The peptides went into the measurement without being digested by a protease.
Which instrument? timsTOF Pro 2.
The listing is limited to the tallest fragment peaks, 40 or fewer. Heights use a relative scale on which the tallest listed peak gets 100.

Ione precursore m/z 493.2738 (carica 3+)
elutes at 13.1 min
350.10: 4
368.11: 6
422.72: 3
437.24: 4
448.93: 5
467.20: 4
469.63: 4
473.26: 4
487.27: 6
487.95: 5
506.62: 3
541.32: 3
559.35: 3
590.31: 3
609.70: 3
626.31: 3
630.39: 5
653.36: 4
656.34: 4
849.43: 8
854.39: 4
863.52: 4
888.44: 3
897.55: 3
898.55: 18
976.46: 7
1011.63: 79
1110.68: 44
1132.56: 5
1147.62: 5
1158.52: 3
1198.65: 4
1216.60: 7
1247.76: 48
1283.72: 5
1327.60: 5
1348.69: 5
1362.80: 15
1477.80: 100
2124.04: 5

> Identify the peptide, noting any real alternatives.
DDHVPKRASARIL, 0.99

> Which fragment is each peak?
350.10 [b3-H2O], 368.11 [b3], 487.27 [prec-H2O^3], 559.35 [y5], 630.39 [y6], 897.55 [y8-NH3], 1011.63 [y9], 1110.68 [y10], 1216.60 [b11-NH3], 1247.76 [y11], 1362.80 [y12], 1477.80 [prec]